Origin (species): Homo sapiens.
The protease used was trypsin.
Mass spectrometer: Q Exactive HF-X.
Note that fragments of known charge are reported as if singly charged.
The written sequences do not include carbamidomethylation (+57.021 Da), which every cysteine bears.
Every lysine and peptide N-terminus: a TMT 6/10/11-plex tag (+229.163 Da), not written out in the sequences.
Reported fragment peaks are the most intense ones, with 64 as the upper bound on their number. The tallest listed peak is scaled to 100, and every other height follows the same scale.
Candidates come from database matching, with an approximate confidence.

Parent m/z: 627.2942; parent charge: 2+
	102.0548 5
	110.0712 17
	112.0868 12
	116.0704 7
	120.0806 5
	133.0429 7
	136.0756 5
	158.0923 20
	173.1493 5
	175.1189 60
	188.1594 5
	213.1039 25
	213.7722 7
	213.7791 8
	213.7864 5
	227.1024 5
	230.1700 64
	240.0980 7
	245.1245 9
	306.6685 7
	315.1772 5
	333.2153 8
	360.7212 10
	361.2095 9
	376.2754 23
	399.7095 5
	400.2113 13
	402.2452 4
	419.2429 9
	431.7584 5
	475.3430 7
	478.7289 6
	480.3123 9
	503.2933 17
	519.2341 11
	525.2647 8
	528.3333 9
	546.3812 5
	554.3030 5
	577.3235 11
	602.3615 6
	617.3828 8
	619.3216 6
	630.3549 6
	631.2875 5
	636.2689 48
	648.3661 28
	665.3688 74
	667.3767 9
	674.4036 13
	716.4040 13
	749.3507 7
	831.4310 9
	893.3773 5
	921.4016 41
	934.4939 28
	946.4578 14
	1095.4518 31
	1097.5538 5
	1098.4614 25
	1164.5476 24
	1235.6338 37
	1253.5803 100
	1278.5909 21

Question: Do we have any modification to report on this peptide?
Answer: None.

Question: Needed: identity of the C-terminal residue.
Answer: Arginine (R)

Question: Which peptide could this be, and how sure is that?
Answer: MCDIGDASR
Chance of being right: 98%

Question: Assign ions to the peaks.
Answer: 175.1189 is y1; 893.3773 is y8; 361.2095 is b1; 636.2689 is b3; 749.3507 is b4; 921.4016 is b6; 158.0923 is y1-NH3; 245.1245 is y2-NH3; 315.1772 is y3-H2O; 333.2153 is a1; 1253.5803 is precursor; 112.0868 is immonium R-NH3; 133.0429 is immonium C(cam); 230.1700 is whole tag